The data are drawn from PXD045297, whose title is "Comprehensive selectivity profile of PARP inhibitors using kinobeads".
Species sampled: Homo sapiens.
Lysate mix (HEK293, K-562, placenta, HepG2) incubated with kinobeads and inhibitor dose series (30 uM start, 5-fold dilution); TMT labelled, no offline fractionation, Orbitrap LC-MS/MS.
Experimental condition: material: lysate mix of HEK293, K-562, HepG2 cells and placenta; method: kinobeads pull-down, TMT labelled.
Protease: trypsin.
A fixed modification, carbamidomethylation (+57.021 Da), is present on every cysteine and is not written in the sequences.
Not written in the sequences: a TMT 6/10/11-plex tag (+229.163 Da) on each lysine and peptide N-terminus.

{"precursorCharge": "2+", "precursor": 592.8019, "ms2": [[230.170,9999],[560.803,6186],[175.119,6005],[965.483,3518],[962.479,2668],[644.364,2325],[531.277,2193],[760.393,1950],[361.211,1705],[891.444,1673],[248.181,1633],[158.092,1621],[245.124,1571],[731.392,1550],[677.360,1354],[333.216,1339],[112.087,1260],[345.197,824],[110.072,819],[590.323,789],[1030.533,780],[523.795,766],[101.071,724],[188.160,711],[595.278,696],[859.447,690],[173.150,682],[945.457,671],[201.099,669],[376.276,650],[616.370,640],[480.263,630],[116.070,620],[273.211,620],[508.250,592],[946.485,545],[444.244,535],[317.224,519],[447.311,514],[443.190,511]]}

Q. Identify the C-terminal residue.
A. Arginine (R)

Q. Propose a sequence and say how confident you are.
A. MM[+15.9949]SLSQSR
Confidence: fairly confident, 95%

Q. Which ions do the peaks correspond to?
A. whole tag 230.170; precursor-CH4SO^2+ 560.803; y(1) 175.119; b(4)-CH4SO 644.364; b(3)-CH4SO 531.277; y(7)-CH4SO 760.393; b(1) 361.211; y(1)-NH3 158.092; y(2)-NH3 245.124; b(5)-CH4SO 731.392; y(6) 677.360; a(1) 333.216; imm R-NH3 112.087; y(5) 590.323; imm Q 101.071; b(3) 595.278; b(2) 508.250; b(7)-CH4SO 946.485

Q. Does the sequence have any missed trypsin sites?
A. No, none.

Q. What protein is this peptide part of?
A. Receptor-interacting serine/threonine-protein kinase 2 (RIPK2, O43353), residues 172 to 179.

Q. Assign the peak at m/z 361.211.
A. The ion b(1) gives the peak at m/z 361.211; it corresponds to the first residue (M), charge 1+.